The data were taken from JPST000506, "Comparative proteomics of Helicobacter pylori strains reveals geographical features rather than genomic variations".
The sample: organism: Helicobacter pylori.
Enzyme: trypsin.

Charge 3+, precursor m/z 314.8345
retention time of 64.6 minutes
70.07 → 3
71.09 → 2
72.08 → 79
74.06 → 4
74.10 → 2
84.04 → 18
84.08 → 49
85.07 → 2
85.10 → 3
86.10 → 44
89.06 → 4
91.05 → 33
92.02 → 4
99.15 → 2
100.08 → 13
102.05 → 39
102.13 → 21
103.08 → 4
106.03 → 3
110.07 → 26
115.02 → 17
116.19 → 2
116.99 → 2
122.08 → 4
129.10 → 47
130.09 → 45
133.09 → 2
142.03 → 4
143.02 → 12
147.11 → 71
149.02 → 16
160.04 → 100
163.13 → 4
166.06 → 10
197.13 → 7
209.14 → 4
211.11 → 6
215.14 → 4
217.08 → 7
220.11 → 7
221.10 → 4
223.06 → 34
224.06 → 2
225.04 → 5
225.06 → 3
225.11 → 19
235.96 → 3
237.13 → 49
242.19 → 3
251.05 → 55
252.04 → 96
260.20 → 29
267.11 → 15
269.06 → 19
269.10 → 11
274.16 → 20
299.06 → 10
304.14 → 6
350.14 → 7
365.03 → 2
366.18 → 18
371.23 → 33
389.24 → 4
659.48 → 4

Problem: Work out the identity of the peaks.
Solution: y1 +K at 147.11 | y1^2+ at 74.06 | y2 +I at 260.20 | y3 +E at 389.24 | b2 +VH at 237.13 | b3 +E at 366.18 | y1-H2O at 129.10 | y1-NH3 at 130.09 | y2-H2O at 242.19 | y3-H2O at 371.23 | b4-H2O^2+ at 225.11 | a2 at 209.14 | immonium V at 72.08 | immonium E-H2O at 84.04 | immonium K-NH3 at 84.08 | immonium L/I at 86.10 | immonium E at 102.05 | immonium H at 110.07

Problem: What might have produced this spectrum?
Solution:
- VHETSEIK, probability 0.90